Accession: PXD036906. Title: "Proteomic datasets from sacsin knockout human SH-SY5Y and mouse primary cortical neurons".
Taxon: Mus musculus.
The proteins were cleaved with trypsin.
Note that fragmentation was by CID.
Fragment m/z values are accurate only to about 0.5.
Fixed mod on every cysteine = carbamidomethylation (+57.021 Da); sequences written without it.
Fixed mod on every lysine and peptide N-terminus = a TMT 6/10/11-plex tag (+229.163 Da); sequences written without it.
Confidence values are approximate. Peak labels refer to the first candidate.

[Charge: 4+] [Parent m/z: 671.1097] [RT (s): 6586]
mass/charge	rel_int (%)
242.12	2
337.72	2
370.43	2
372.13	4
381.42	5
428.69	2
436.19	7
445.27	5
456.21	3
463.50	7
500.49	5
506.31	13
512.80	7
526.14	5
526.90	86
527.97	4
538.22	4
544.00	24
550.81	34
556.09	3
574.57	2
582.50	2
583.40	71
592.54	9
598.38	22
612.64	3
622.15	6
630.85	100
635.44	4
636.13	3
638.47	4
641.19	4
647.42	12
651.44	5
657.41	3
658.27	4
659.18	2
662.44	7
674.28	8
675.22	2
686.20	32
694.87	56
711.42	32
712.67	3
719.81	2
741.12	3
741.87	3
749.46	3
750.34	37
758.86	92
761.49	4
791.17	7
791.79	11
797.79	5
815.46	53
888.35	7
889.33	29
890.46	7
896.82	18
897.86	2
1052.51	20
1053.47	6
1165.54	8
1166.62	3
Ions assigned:
mz,ion
550.81,y7++
630.85,y8++ +C
694.87,y9++ +Q
758.86,y10++ +Q
506.31,y10+++
815.46,y11++ +L
544.00,y11+++
896.82,y12++ +Y
598.38,y12+++
456.21,b2 +LI
674.28,b4 +AF
761.49,b5 +S
889.33,b6 +Q
1052.51,b7 +Y
1165.54,b8 +L
583.40,b8++
647.42,b9++ +Q
711.42,b10++ +Q
791.79,b11++ +C
526.90,b7++ or b3
592.54,y12-H2O+++ or y12-NH3+++
675.22,b4 M+1
890.46,b6 M+1
1053.47,b7 M+1
1166.62,b8 M+1
Sequence: LIAFSQYLQQCPFDEHVK [99%]
Modified residues: only the fixed ones
Chemical formula: C118[13C]8H191N27[15N]2O33S
Backbone bonds with an ion: 9 of 17
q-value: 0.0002
Source protein: Albumin (ALB, P02769)
Measured neutral mass: 2680.410 Da
Peptide ends: one end was not made by the enzyme
Stretches of unproven order: L1-I2, A3-F4, P12-K18